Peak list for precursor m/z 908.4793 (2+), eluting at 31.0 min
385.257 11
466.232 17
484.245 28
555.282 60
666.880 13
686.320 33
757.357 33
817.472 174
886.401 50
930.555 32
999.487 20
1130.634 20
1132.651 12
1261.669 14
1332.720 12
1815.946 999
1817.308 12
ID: (pyro)-QASTIAMAELPPTHPIR (fairly confident)
PTMs: cyclisation to pyroglutamate on the N-terminus; Precursor mass error: +5.0 ppm; Share of listed intensity explained: 98%; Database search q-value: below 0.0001; Organism: Phytophthora nicotianae; Residues whose order the peaks leave open: Q1-I5, P11-H14, P15-R17
Peak identities:
- y3, 385.257
- b5-18, 466.232
- b5, 484.245
- b6, 555.282
- b7, 686.320
- b8, 757.357
- y7, 817.472
- b9, 886.401
- y8, 930.555
- b10, 999.487
- y10, 1130.634
- y11, 1261.669
- y12, 1332.720
- p, 1815.946

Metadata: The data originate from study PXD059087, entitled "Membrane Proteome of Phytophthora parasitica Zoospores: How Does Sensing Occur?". Species of origin: Phytophthora nicotianae. Protease: trypsin. The instrument used was timsTOF Pro.